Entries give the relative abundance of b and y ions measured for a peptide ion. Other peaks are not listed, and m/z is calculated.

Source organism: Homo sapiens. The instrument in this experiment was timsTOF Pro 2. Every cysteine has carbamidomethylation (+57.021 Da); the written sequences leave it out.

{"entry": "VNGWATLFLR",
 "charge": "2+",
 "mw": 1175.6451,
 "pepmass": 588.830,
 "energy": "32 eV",
 "ions": [[288.203,751,"y2"],[435.271,403,"y3"],[528.257,621,"b5"],[548.355,557,"y4"],[649.403,999,"y5"],[720.440,830,"y6"],[906.520,333,"y7"],[963.541,711,"y8"],[1077.584,740,"y9"]]}

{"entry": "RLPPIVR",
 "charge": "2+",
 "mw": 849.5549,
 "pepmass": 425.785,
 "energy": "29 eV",
 "ions": [[270.192,749,"b2"],[367.245,999,"b3"],[464.298,487,"b4"],[484.324,704,"y4"],[577.382,826,"b5"],[581.377,416,"y5"],[676.450,468,"b6"],[694.461,916,"y6"]]}

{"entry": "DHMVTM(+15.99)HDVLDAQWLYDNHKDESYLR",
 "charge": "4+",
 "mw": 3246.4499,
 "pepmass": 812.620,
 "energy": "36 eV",
 "ions": [[253.093,326,"b2"],[434.676,507,"b7^2"],[451.266,417,"y3"],[492.189,480,"b8^2"],[524.265,641,"y8^2"],[538.298,326,"y4"],[541.723,751,"b9^2"],[584.250,547,"b5"],[598.265,429,"b10^2"],[655.779,480,"b11^2"],[667.341,452,"y5"],[691.297,763,"b12^2"],[720.331,535,"y11^2"],[731.285,228,"b6"],[755.327,468,"b13^2"],[782.368,338,"y6"],[869.913,700,"y13^2"],[910.463,173,"y7"],[933.942,464,"y14^2"],[969.461,999,"y15^2"],[1026.974,378,"y16^2"],[1083.516,472,"y17^2"],[1133.050,425,"y18^2"],[1381.588,299,"b12"]]}

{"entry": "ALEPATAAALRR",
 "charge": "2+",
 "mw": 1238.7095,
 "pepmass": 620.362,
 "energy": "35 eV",
 "ions": [[314.171,280,"b3"],[515.341,757,"y4"],[657.415,893,"y6"],[725.383,386,"b8"],[758.463,810,"y7"],[829.500,613,"y8"],[909.504,704,"b10"],[926.553,999,"y9"],[1055.596,628,"y10"],[1065.605,424,"b11"]]}

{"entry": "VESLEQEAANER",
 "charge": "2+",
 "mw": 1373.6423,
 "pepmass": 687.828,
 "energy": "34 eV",
 "ions": [[316.150,770,"b3"],[489.242,999,"y4"],[558.277,126,"b5"],[560.279,572,"y5"],[686.336,650,"b6"],[689.321,614,"y6"],[815.378,523,"b7"],[817.380,692,"y7"],[946.422,849,"y8"],[1059.506,307,"y9"],[1146.539,488,"y10"]]}

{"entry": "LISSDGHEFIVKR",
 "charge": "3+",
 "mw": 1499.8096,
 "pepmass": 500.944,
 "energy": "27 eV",
 "ions": [[402.282,396,"y3"],[464.772,445,"y7^2"],[493.283,359,"y8^2"],[515.366,480,"y4"],[550.796,539,"y9^2"],[594.312,534,"y10^2"],[637.828,999,"y11^2"],[662.435,456,"y5"],[694.370,474,"y12^2"],[791.477,270,"y6"],[928.536,471,"y7"],[1100.585,238,"y9"]]}